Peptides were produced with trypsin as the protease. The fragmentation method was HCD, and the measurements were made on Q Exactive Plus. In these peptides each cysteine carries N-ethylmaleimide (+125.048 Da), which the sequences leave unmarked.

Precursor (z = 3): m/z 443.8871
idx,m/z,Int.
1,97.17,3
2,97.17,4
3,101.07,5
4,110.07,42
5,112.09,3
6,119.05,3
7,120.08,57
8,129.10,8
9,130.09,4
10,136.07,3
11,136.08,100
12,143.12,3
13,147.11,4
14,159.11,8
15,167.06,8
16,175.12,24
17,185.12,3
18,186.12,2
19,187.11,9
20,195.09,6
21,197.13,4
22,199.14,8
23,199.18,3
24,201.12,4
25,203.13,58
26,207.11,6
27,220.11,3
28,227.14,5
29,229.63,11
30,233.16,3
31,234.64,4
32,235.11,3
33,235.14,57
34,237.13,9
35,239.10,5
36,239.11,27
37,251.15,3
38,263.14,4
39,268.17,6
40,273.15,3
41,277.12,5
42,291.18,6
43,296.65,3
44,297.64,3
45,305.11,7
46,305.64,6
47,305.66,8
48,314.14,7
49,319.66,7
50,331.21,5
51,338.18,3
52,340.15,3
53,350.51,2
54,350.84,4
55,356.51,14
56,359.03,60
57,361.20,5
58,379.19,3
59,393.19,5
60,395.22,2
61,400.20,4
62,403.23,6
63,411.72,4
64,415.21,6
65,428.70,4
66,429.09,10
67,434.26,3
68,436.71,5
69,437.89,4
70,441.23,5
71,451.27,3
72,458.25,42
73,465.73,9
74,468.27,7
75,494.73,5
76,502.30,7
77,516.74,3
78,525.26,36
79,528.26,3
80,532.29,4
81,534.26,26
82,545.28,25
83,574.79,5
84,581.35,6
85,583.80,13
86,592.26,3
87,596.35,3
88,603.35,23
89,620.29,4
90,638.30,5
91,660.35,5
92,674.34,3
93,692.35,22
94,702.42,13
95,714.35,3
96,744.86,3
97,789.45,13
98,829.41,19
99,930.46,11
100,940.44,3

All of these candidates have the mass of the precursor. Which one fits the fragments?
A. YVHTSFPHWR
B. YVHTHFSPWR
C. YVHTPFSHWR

Pick B, YVHTHFSPWR.

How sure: 99%
Fragment matches: 110.07 is immonium H, 112.09 is immonium R-NH3, 120.08 is immonium F, 136.08 is immonium Y, 175.12 is y1, 207.11 is internal-FS-CO, 229.63 is y3++, 235.11 is internal-FS, 235.14 is a2, 237.13 is internal-VH, 239.11 is internal-HT, 263.14 is b2, 273.15 is y4++, 319.66 is b5++, 338.18 is internal-VHT, 356.51 is y8+++, 361.20 is y2, 393.19 is b6++, 400.20 is b3, 415.21 is y6++, 436.71 is b7++, 437.89 is precursor-H2O+++, 441.23 is y3-NH3, 458.25 is y3, 465.73 is y7++, 525.26 is y8-H2O++, 528.26 is y4-NH3, 534.26 is y8++, 545.28 is y4, 574.79 is y9-H2O++, 583.80 is y9++, 620.29 is b5-H2O, 638.30 is b5, 674.34 is y5-H2O, 692.35 is y5, 829.41 is y6, 930.46 is y7